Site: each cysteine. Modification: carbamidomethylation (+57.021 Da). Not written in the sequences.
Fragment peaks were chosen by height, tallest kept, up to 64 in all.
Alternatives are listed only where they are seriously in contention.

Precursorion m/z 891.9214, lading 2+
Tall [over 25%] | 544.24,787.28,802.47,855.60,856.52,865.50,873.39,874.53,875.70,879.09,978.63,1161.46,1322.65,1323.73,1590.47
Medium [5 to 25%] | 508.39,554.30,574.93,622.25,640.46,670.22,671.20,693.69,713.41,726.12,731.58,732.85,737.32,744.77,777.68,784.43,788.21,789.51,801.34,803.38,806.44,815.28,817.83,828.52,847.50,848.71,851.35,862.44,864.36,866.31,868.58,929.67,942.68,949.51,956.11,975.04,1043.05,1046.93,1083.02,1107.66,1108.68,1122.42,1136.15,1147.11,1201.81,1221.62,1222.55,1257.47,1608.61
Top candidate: EM[Oxidation]IATNEIQDGGSFVR
Estimated probability: 0.99
Chemical formula: C74H119N21O28S
Calculated monoisotopic mass: 1781.8254 Da
Precursor mass error: +1.6 ppm
Intensity explained: 36%
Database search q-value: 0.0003
Protein match: Phosphoinositide phospholipase C (KP509_05G054300, A0A8T2UNS7)
Position in protein: 245-260
Observed mass: 1781.828 Da
Residues the ladder does not order: E1-A4, S13-V15
Assigned peaks: 508.39 y4, 622.25 y6, 737.32 y7, 865.50 y8, 978.63 y9, 1107.66 y10, 554.30 y10^2, 1221.62 y11, 1322.65 y12, 1161.46 b10, 1608.61 b15, 544.24 b5-H2O, 787.28 b7-H2O, 1257.47 b12-H2O, 866.31 y8 13C, 1108.68 y10 13C, 1222.55 y11 13C, 1323.73 y12 13C

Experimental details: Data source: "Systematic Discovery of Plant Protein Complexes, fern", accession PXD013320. In terms of species, the sample is from Ceratopteris richardii. Conditions of this sample: run type: fraction series; material: frond extract; extract: native extract, size exclusion chromatography. Protease used: trypsin. The instrument in this experiment was Orbitrap Fusion. Fragment m/z values are accurate only to about 0.5.